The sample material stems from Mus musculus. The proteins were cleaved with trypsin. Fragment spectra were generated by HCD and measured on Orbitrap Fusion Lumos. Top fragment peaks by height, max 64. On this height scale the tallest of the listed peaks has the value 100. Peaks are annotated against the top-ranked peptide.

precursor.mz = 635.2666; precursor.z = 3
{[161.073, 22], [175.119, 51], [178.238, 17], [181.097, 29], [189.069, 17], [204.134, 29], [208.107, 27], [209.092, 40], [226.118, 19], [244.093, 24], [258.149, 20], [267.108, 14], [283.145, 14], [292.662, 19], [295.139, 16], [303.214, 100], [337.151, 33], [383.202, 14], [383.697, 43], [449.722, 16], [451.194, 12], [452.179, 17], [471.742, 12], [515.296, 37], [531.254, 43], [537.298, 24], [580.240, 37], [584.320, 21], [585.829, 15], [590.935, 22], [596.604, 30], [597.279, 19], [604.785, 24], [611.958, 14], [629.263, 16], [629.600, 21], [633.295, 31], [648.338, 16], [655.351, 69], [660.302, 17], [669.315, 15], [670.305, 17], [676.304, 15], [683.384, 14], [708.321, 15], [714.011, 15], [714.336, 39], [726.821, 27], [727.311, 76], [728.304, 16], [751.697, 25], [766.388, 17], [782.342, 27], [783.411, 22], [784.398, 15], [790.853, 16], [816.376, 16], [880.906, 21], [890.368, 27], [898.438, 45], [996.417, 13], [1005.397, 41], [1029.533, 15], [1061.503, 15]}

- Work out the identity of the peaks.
  y(1) +R (175.119); y(2) +K (303.214); y(4) +PD (515.296); y(4)²⁺ (258.149); y(8) (996.417); y(9)²⁺ +Y (580.240); b(2) +QP (226.118); y(5)-H3PO4 (584.320); y(5)-H3PO4²⁺ (292.662); y(6)-H3PO4 (655.351); y(7)-H3PO4 (783.411); y(8)-H3PO4 (898.438); y(8)-H3PO4²⁺ (449.722); y(9)-H3PO4 (1061.503); y(9)-H3PO4²⁺ (531.254); y(10)-H3PO4²⁺ (604.785); y(11)-H3PO4²⁺ (669.315); y(12)-H3PO4²⁺ (726.821); y(13)-H3PO4²⁺ (790.853); b(2)-H2O (208.107); b(2)-NH3 (209.092); b(3)-NH3 (337.151); b(4)-H2O (451.194); b(4)-NH3 (452.179); b(6)-H2O (727.311); b(7)-H2O (890.368); b(8)-H2O (1005.397); p-H2O³⁺ (629.263); p-NH3³⁺ (629.600); internal QD (244.093)

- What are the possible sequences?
  QPQDEFYDQAS[Phospho]PDKR
Conf.: confident, 99%
Lower-ranked matches: none close

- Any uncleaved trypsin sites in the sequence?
  missed=1; after K14.

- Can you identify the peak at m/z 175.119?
  Ion: y(1). m/z: 175.119. Corresponds to the last residue (R), charge 1+.